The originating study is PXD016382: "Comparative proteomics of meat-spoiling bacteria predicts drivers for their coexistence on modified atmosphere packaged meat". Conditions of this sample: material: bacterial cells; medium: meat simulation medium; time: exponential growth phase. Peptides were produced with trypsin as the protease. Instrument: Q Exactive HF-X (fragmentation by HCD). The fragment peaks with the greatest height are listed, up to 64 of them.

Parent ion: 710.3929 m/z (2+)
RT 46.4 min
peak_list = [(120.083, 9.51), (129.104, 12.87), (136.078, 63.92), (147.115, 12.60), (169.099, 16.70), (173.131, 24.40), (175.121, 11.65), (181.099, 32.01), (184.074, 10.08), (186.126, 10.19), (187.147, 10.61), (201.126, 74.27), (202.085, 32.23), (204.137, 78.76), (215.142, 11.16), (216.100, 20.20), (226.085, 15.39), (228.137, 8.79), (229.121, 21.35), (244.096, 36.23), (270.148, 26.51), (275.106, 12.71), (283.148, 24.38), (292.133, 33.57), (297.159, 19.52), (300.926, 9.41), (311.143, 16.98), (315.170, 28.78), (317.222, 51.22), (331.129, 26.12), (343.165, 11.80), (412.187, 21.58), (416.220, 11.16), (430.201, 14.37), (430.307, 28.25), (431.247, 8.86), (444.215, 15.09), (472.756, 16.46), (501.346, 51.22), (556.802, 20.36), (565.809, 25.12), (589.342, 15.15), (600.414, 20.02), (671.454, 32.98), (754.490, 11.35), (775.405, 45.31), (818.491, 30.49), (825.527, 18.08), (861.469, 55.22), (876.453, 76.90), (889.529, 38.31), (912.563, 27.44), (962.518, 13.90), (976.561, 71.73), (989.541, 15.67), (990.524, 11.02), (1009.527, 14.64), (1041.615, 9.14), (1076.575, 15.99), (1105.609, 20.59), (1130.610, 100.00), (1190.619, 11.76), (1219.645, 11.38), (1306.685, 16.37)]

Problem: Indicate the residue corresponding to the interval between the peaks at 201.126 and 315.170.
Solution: Delta = 114.044; match: asparagine (N) (residue mass 114.043).

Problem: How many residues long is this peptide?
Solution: Number of residues: 14.

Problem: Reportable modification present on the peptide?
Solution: Yes (oxidation on M7).

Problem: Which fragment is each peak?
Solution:
m/z 129.10: y1-H2O
m/z 147.12: y1
m/z 173.13: a2
m/z 186.13: y2-H2O
m/z 201.13: b2
m/z 204.14: y2
m/z 297.16: b3-H2O
m/z 315.17: b3
m/z 317.22: y3
m/z 331.13: int(SNE)
m/z 416.22: a4
m/z 430.31: y4
m/z 444.22: b4
m/z 501.35: y5
m/z 600.41: y6
m/z 671.45: y7
m/z 754.49: y8-CH4SO
m/z 818.49: y8
m/z 825.53: y9-CH4SO
m/z 889.53: y9
m/z 912.56: y10-CH4SO
m/z 976.56: y10
m/z 1105.61: y11
m/z 1219.65: y12
m/z 1306.69: y13

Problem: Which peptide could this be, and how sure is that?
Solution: ISNESAM[Oxidation]AVALLGK, fairly high, 90%

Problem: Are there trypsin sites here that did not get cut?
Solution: No, none.